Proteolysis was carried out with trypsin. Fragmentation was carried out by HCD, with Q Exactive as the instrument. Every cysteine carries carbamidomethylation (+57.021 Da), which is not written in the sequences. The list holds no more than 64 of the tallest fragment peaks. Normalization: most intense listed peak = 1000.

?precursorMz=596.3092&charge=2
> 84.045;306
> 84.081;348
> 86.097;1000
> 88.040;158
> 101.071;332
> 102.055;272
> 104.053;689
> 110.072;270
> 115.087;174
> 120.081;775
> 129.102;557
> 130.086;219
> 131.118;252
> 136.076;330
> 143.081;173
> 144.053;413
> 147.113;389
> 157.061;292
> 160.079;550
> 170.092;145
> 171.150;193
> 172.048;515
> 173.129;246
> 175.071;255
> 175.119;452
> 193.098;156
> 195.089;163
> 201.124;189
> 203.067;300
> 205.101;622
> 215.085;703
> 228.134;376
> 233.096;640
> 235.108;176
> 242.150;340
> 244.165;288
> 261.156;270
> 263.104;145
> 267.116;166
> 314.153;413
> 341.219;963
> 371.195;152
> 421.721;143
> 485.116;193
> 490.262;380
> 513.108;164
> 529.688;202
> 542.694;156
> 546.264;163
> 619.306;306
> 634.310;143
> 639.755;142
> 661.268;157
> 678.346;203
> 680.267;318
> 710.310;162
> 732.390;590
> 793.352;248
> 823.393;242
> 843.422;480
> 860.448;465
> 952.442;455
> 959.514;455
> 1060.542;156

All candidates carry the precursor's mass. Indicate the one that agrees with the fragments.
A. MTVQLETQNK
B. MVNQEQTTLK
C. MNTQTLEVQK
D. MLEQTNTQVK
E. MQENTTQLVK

A fits best.

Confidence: very strong
Peak identities: 147.113 -> y1 | 261.156 -> y2 | 490.262 -> y4 | 619.306 -> y5 | 732.390 -> y6 | 860.448 -> y7 | 959.514 -> y8 | 233.096 -> b2 | 129.102 -> y1-H2O | 130.086 -> y1-NH3 | 843.422 -> y7-NH3 | 421.721 -> y7-H2O^2+ | 215.085 -> b2-H2O | 314.153 -> b3-H2O | 205.101 -> a2 | 341.219 -> int VQL | 371.195 -> int QLE | 84.045 -> immonium E-H2O | 84.081 -> immonium K-NH3 | 86.097 -> immonium L/I | 101.071 -> immonium Q | 102.055 -> immonium E | 104.053 -> immonium M